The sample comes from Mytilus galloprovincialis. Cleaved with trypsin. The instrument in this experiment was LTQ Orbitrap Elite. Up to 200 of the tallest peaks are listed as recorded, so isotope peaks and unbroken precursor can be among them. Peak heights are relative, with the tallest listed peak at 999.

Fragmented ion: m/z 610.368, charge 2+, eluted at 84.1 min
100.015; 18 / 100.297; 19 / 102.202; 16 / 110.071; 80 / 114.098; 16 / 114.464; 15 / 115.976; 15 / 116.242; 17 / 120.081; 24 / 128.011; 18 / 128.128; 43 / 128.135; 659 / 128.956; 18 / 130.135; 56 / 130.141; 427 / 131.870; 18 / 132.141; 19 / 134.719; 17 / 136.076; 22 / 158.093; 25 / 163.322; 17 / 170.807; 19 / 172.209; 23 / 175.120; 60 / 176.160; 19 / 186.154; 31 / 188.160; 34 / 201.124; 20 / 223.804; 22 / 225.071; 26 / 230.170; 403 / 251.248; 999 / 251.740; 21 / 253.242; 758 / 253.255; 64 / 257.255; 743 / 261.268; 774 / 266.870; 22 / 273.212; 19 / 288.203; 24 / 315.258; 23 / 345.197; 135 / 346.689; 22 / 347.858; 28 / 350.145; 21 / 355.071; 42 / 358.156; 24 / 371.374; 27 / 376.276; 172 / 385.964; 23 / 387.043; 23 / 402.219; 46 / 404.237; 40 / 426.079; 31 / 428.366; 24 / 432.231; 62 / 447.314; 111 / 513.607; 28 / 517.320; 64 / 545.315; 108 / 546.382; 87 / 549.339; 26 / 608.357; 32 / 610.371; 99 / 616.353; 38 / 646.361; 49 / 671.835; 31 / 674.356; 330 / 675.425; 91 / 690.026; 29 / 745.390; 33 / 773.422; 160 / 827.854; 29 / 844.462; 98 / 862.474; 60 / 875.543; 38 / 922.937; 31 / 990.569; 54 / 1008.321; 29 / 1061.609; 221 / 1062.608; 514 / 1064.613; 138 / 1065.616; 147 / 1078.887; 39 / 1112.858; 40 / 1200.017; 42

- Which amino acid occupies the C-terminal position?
  That is lysine (K).

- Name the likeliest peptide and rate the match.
  1) [TMT6plex]-DSLEVAK[TMT6plex] (fairly confident, 95%)

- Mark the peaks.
  376.276 → y1
447.314 → y2
546.382 → y3
675.425 → y4
875.543 → y6
345.197 → b1
432.231 → b2
545.315 → b3
674.356 → b4
773.422 → b5
844.462 → b6
404.237 → a2
517.320 → a3
646.361 → a4
610.371 → precursor++
230.170 → whole tag
128.128 → reporter ion
128.135 → reporter ion
130.135 → reporter ion
130.141 → reporter ion

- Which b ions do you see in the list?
  b1, b2, b3, b4, b5 and b6.

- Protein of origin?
  Uncharacterized protein (MGAL_10B004787, A0A8B6G0Z7), residues 693 to 699 (not unique: other genes encoding it, 2).

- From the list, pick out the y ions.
  y1, y2, y3, y4 and y6.